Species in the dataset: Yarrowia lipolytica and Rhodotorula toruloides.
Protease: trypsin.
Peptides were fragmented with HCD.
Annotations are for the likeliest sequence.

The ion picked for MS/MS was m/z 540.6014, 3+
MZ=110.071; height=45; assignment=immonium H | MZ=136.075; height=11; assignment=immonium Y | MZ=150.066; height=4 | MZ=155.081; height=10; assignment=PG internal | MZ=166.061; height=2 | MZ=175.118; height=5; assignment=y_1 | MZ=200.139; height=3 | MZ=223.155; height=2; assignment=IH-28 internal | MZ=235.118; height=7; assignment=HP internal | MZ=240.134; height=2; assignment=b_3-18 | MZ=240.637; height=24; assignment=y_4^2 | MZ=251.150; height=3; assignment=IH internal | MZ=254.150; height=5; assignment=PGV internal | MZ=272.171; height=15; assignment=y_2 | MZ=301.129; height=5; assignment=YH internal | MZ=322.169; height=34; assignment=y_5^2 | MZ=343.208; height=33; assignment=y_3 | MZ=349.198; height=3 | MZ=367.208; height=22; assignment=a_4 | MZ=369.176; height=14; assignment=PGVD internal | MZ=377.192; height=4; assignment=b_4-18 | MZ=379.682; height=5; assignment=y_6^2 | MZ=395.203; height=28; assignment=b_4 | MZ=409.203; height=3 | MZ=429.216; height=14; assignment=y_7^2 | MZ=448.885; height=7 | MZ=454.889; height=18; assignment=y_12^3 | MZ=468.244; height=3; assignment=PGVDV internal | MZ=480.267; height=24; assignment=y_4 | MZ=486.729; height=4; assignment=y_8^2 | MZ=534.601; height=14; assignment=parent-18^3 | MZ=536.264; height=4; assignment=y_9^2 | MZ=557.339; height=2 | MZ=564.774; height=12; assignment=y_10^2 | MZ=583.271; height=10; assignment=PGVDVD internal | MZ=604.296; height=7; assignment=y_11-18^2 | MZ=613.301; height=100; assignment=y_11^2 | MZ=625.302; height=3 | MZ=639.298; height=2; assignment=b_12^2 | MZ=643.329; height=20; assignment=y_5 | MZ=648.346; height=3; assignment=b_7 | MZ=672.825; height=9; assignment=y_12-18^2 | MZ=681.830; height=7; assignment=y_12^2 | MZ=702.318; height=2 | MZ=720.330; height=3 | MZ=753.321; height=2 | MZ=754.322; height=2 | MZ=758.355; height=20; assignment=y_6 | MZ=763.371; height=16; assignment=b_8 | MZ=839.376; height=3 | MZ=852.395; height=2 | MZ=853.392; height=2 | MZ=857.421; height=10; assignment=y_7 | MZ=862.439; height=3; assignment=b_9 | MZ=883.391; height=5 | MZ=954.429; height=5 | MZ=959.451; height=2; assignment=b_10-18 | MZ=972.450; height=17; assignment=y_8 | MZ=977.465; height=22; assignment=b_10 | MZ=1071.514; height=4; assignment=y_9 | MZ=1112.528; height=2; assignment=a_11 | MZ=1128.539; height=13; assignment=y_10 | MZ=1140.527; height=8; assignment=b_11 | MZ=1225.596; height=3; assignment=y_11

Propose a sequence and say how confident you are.
- GSIHPGVDVDYHAPR, probability 99%